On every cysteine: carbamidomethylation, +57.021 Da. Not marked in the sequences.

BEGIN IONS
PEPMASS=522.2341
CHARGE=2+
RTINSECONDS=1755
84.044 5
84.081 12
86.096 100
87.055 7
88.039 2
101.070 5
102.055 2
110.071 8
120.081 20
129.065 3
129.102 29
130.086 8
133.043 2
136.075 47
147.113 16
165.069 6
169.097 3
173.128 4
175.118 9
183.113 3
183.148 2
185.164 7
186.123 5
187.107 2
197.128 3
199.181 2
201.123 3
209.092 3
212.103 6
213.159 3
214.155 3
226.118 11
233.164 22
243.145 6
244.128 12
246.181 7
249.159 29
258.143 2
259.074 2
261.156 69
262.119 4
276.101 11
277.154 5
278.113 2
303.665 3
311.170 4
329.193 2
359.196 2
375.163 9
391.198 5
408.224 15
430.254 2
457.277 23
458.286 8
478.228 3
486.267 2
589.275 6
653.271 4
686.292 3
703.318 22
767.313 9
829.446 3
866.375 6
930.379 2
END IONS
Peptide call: IYNM[Oxidation]EMAR
ID confidence: 50%
Other possibilities: IYNMEM[Oxidation]AR (45%)
The site of the modification is ambiguous.
Source protein: Small ribosomal subunit protein bS21m (MRPS21, P82921) | Protein positions: 63-70 | Protein's organism: Homo sapiens
Fragment annotation under the best match:
  86.096 Imm-L/I
  136.075 Imm-Y
  249.159 a2
  703.318 y6-CH4SO
  767.313 y6
  175.118 y1
  87.055 Imm-N
  866.375 y7-CH4SO
  589.275 y5-CH4SO
  277.154 b2
  84.044 Imm-E-H2O
  391.198 b3
  653.271 y5
  102.055 Imm-E
  930.379 y7

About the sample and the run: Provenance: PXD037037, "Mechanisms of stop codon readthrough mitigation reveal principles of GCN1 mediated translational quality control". Organisms in this study: Caenorhabditis elegans and Homo sapiens. Digest: trypsin. Spectra from Q Exactive HF, fragmentation method HCD.